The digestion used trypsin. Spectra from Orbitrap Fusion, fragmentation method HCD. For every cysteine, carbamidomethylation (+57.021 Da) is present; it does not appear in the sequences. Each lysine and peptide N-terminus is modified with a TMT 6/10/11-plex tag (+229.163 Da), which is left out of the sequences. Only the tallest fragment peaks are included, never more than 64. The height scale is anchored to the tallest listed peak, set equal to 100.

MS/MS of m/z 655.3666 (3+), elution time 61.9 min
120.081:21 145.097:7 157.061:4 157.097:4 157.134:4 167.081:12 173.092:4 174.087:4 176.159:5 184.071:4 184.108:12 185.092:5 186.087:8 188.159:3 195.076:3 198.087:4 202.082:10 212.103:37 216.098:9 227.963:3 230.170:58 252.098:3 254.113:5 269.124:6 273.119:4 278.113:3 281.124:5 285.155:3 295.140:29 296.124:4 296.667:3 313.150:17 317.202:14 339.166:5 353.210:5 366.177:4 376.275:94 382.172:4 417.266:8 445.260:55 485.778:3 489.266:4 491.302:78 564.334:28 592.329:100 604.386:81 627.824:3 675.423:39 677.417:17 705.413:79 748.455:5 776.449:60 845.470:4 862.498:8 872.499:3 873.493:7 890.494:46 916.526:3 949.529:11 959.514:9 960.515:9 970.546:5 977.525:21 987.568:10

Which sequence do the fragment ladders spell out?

Precursor neutral mass is 1963.078 Da (m/z 655.3666, charge state 3+).

The y ladder begins at 19.018 (water plus a proton) and is read from the C-terminus:
y1 376.275: +357.257 = K(+229.16)
y2 491.302: +115.027 = D
y3 604.386: +113.084 = L/I
y4 675.423: +71.037 = A
y? 987.568: +312.145 = a gap (residues unknown)
Step from the last y ion to MH+: 976.52 = a gap (residues unknown)

b-ion ladder, read starting at the N-terminus, from a single proton (1.007):
b1 317.202: +316.195 = S with the terminal +229.16
b2 445.260: +128.058 = Q
b3 592.329: +147.069 = F
b4 705.413: +113.084 = L/I
b5 776.449: +71.036 = A
b6 890.494: +114.045 = N
b7 977.525: +87.031 = S

So far the sequence reads SQFLANS(312.145 Da)ALDK, with masses in place of the unread parts. I and L are not distinguished.

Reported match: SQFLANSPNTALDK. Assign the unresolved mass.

PNT accounts for the 312.145 gap (calc. 312.143).
Calculated mass 1963.078 Da; observed 1963.078 Da.

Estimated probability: 99%
Annotation:
592.329 b3
376.275 y1
604.386 y3
705.413 b4
491.302 y2
776.449 b5
230.170 whole tag
445.260 b2
890.494 b6
675.423 y4
212.103 int. PN
295.140 int. PNT-H2O
564.334 a3
120.081 Imm-F
977.525 b7
313.150 int. PNT
677.417 a4
317.202 b1
184.108 int. PN-CO
167.081 int. SP-H2O
949.529 a7
987.568 y7
202.082 int. NS
960.515 b7-H2O 13C
216.098 int. NT
959.514 b7-H2O
417.266 a2
186.087 int. AN
862.498 a6
145.097 int. TA-CO
873.493 y6-NH3
185.092 int. SP
748.455 a5
970.546 y7-NH3
198.087 int. NT-H2O
157.097 int. SP-CO
184.071 int. NS-H2O
273.119 int. ANS
173.092 int. TA
174.087 int. NS-CO
485.778 y7-NH3 2+